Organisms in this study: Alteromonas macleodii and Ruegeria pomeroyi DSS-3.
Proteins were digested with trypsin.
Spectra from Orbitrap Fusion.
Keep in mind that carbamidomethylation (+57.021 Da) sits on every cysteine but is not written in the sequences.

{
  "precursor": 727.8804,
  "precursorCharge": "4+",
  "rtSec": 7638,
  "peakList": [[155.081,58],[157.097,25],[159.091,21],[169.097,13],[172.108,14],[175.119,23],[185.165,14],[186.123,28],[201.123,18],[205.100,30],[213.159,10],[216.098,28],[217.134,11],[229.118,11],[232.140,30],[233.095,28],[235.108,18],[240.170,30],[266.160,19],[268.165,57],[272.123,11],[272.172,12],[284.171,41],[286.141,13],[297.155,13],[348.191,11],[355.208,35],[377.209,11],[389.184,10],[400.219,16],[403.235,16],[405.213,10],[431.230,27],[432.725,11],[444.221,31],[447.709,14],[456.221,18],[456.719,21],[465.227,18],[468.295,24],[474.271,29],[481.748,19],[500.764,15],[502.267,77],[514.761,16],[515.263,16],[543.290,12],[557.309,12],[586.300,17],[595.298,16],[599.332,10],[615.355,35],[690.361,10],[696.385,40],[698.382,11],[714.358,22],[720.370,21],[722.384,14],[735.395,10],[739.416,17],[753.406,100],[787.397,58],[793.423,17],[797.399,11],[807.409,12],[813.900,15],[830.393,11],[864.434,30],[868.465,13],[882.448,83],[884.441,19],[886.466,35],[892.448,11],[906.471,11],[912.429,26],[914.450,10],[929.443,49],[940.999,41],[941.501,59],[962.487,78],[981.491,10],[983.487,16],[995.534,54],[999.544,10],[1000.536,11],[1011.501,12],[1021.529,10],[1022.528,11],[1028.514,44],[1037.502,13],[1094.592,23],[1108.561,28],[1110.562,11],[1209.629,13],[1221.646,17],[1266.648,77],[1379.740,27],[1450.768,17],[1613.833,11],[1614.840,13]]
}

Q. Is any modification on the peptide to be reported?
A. No, there is none to report.

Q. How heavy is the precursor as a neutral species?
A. Multiplying (m/z − 1.00728) by 4 gives a neutral mass of 2907.492 Da.

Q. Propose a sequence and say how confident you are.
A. VGKDWQTNVPGIYAIGDVIEGPMLAHK, 99%

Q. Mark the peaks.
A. 284.171 = y2+, 355.208 = y3+, 468.295 = y4+, 599.332 = y5+, 696.385 = y6+, 753.406 = y7+, 377.209 = y7++, 882.448 = y8+, 995.534 = y9+, 1094.592 = y10+, 1209.629 = y11+, 1266.648 = y12+, 1379.740 = y13+, 1450.768 = y14+, 1613.833 = y15+, 940.999 = y18++, 157.097 = b2+, 400.219 = b4+, 586.300 = b5+, 714.358 = b6+, 929.443 = b8+, 465.227 = b8++, 1028.514 = b9+, 514.761 = b9++, 266.160 = y2-H2O+, 864.434 = y8-H2O+, 432.725 = y8-H2O++, 268.165 = b3-NH3+, 797.399 = b7-H2O+, 456.221 = b8-H2O++, 155.081 = PG internal, 185.165 = VI-CO internal, 186.123 = GK internal, 213.159 = VI internal, 216.098 = TN internal, 235.108 = YA internal, 272.123 = GDV internal, 286.141 = IGD internal, 348.191 = IYA internal, 405.213 = GIYA internal, 431.230 = PGIY internal, 502.267 = PGIYA internal, 159.091 = imm(W), 515.263 = b9++ isotope, 941.501 = y18++ isotope, 1614.840 = y15+ isotope

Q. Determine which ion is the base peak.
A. The peak at m/z 753.406 belongs to y7+, i.e. the last 7 residues (GPMLAHK), charge 1+.

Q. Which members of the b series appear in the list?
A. b2, b4, b5, b6, b8 and b9.

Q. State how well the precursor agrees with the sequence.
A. That is an error of -1.0 ppm, since the calculated m/z is 727.8811.

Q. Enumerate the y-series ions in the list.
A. y2, y3, y4, y5, y6, y7, y8, y9, y10, y11, y12, y13, y14, y15 and y18.